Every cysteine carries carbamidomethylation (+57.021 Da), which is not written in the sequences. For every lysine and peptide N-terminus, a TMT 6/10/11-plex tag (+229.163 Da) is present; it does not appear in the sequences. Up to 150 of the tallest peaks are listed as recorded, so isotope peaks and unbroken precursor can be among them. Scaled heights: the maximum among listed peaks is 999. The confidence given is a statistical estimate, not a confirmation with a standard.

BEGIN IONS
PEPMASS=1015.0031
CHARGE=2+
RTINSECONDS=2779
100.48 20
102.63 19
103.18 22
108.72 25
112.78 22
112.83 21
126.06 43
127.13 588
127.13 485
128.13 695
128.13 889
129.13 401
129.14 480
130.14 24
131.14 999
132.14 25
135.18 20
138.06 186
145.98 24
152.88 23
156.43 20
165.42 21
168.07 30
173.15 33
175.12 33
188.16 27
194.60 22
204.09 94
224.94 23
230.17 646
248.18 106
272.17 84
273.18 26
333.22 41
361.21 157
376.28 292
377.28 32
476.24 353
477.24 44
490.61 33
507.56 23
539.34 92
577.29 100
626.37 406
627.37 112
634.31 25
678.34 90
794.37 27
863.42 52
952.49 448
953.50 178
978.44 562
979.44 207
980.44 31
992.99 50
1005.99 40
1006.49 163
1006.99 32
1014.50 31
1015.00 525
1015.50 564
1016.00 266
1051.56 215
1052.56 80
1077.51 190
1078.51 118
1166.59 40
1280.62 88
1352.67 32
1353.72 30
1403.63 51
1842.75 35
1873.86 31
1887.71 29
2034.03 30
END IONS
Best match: MDTTANDVPNDSYK
Confidence: 0.99
Other contenders: none close
Modified residues: only the fixed ones
Elemental formula: C80[13C]8H139N19[15N]2O31S
Calculated monoisotopic mass: 2027.9876 Da
Precursor error: +2.0 ppm
Matched intensity: 89%
Bond coverage: 11 of 13
From protein: Protein disulfide-isomerase A4 (PDIA4, I3KAI2)
Taxon: Oreochromis niloticus
Observed mass: 2027.992 Da
Peak annotations:
ion	m/z
tag reporter	131.14
tag reporter	128.13
tag reporter	128.13
cleaved tag	230.17
tag reporter	127.13
parent++ iso1	1015.50
b7	978.44
parent++	1015.00
tag reporter	127.13
tag reporter	129.14
y6	952.49
y3	626.37
tag reporter	129.13
b2	476.24
y1	376.28
parent++ iso2	1016.00
y7	1051.56
b7 iso1	979.44
b8	1077.51
y6 iso1	953.50
parent-NH3++	1006.49
b1	361.21
b8 iso1	1078.51
y3 iso1	627.37
b3	577.29
y2	539.34
b4	678.34
y9	1280.62
y7 iso1	1052.56
b6	863.42
b11	1403.63
b2 iso1	477.24
a1	333.22
y8	1166.59
parent-H2O++	1005.99
y1 iso1	377.28
parent-NH3++ iso1	1006.99
b7 iso2	980.44
tag reporter iso1	132.14
tag reporter	130.14

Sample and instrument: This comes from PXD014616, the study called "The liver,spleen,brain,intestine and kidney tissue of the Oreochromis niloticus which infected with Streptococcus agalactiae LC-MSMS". Sample organism: Oreochromis niloticus niloticus. Sample conditions: fraction: 5. Enzyme: trypsin. Note that the data were acquired on Q Exactive with HCD fragmentation.